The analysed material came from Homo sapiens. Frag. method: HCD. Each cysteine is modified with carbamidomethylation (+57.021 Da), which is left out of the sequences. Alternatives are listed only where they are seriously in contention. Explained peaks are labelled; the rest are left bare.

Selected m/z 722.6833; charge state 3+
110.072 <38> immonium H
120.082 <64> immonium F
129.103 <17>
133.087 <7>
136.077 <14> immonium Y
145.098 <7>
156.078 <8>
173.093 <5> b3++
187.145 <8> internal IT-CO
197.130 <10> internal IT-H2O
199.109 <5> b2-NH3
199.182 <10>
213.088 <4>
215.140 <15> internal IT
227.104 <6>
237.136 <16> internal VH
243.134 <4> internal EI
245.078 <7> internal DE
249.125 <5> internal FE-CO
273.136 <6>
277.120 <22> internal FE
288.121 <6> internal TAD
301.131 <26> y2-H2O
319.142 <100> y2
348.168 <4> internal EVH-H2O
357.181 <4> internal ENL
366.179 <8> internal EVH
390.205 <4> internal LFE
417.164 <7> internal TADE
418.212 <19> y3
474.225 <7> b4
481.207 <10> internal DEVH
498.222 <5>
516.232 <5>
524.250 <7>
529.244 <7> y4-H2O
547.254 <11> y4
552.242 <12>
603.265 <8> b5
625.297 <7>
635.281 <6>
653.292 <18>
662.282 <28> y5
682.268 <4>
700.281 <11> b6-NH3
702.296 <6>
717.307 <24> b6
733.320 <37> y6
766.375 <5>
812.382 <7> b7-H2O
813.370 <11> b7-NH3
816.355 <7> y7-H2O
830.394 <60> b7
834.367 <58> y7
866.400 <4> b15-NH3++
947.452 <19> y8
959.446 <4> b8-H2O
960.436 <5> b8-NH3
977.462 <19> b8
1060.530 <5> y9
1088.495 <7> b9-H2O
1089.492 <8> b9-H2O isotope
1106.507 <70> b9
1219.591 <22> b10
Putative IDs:
* KSEEENLFEIITADEVHY: very high
Calculated monoisotopic mass: 2165.0164 Da | Precursor error: +5.4 ppm | Explained intensity: 86% | Protein's organism: Homo sapiens | Precursor neutral mass: 2165.028 Da